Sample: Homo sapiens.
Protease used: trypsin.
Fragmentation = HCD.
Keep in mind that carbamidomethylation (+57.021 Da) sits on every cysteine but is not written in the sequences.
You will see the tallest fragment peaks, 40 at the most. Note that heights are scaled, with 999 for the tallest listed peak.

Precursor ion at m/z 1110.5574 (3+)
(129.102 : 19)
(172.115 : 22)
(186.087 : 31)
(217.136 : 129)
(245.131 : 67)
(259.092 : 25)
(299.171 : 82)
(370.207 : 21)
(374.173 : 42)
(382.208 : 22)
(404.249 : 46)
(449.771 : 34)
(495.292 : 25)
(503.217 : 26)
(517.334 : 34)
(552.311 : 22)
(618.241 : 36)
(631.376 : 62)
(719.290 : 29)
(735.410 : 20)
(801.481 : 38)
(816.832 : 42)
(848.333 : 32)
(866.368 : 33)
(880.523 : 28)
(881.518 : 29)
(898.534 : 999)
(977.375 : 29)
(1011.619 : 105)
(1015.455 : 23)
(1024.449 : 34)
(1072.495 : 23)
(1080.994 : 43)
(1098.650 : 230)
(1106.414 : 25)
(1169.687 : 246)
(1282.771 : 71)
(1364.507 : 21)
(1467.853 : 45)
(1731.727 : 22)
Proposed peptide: MIEEDTEEEEEKASVLGQLASLPGLNLGSLK, 0.99
Modifications: none | Precursor mass error: -2.8 ppm | Intensity explained: 97% | Protein: Complexin-3 (CPLX3, Q8WVH0) | Protein positions: 108-138 | Organism: Homo sapiens
Assigned peaks:
129.102  y1-H2O
186.087  int GQ
217.136  a2
245.131  b2
259.092  int EE
299.171  int LGQ
370.207  int GQLA
374.173  b3
382.208  int PGLN
404.249  y4
449.771  y9²⁺
495.292  int PGLNL
503.217  b4
517.334  y5
552.311  int PGLNLG
618.241  b5
631.376  y6
719.290  b6
801.481  y8
816.832  b14-H2O²⁺
848.333  b7
866.368  b15-H2O²⁺
880.523  y9-H2O
898.534  y9
977.375  b8
1011.619  y10
1015.455  b18-H2O²⁺
1024.449  b18²⁺
1080.994  b19²⁺
1098.650  y11
1106.414  b9
1169.687  y12
1282.771  y13
1364.507  b11
1467.853  y15
1731.727  b15-H2O